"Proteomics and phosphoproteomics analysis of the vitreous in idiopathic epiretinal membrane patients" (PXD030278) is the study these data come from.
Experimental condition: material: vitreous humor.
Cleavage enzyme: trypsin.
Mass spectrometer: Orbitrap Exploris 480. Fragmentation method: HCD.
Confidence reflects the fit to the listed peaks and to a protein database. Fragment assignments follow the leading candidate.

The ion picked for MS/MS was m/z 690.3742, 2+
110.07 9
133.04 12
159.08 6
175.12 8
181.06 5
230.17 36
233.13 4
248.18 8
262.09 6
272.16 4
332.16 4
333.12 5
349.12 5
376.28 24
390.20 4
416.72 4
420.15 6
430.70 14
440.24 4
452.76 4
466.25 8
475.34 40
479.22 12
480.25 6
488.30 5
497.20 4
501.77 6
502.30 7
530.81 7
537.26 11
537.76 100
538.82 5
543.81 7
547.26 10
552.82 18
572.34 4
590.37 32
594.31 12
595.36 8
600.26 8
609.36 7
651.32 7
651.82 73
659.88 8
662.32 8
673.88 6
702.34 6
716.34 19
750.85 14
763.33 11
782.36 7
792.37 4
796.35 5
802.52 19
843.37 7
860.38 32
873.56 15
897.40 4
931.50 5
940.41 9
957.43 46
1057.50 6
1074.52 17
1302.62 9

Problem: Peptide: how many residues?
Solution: It has 11 residues.

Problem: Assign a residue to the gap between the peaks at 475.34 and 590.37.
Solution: That is a gap of 115.03, so it matches aspartate (D) (residue mass 115.03).

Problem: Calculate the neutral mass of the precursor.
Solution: Evaluating 2 × (m/z − 1.00728) gives 1378.734 Da.

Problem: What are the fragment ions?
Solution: 376.28 = y1 +K[+229.1629] | 475.34 = y2 +V | 590.37 = y3 +D | 802.52 = y5 +IV | 873.56 = y6 +A | 159.08 = b2 +SA | 230.17 = tag ion

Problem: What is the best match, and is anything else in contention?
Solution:
1. SASNM[+15.9949]AIVDVK[+229.1629] (0.99)

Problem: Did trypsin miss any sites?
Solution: Zero.

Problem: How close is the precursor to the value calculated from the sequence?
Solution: The calculated m/z equals 690.3737; accordingly, the error equals +0.7 ppm.

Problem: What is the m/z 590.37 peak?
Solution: For m/z 590.37, the assignment is y3: the last 3 residues (DVK), charge 1+.